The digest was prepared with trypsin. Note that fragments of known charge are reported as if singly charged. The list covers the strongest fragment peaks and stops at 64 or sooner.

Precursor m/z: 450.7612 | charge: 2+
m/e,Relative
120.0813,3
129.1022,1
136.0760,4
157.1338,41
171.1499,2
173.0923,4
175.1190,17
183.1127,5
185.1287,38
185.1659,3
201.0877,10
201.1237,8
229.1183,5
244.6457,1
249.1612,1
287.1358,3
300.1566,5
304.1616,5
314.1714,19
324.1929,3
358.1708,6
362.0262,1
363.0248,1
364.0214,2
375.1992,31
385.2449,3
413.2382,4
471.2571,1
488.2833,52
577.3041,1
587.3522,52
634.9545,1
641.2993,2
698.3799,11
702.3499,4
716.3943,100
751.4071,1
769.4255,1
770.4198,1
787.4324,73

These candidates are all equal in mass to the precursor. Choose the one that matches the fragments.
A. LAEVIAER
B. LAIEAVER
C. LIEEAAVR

Select A (LAEVIAER). Count the b and y ions that match: 11 for A, 5 for B and 2 for C.

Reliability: secure, 99%
Fragment annotation:
175.1190 y1+
304.1616 y2+
375.1992 y3+
488.2833 y4+
244.6457 y4++
587.3522 y5+
716.3943 y6+
787.4324 y7+
185.1287 b2+
314.1714 b3+
413.2382 b4+
287.1358 y2-NH3+
358.1708 y3-NH3+
471.2571 y4-NH3+
698.3799 y6-H2O+
769.4255 y7-H2O+
157.1338 a2+
385.2449 a4+
173.0923 int(AE-CO)
201.0877 int(AE)
201.1237 int(EV-CO)
229.1183 int(EV)
300.1566 int(AEV)